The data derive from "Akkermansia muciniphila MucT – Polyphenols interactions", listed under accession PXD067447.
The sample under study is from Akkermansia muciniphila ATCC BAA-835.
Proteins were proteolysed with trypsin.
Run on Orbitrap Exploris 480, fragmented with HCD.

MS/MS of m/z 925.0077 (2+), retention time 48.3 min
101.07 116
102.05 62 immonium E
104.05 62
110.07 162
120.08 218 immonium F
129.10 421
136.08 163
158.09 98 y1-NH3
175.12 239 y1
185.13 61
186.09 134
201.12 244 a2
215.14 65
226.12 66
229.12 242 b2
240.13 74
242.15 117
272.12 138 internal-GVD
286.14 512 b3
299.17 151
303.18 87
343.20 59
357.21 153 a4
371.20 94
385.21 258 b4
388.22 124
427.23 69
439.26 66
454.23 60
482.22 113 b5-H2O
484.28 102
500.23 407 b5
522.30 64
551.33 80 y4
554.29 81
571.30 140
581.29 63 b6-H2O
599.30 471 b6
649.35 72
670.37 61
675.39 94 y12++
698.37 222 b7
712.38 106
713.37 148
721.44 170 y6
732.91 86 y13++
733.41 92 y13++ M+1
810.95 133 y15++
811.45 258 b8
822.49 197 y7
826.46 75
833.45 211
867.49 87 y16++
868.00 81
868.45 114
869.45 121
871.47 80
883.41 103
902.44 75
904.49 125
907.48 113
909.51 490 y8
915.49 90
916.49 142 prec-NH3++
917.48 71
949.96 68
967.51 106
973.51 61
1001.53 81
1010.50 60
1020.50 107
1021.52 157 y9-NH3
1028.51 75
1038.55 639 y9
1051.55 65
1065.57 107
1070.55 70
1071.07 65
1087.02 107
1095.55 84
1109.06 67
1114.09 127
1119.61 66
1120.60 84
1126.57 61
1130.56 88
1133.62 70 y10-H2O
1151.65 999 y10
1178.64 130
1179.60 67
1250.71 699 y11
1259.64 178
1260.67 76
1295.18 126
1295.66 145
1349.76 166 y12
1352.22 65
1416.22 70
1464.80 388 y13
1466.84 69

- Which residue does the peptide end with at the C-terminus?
  R, that is, arginine.

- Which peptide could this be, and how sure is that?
  DLGVDVVLESTGLFTKR
Match probability: 0.99
Likely co-fragmented peptide: NALQLAEEGALAYQSSFDLTKTEVSKAPVDSFIR [z=4] - b2 186.09, b3 299.17, y4 522.30, y7 833.45, y8 904.49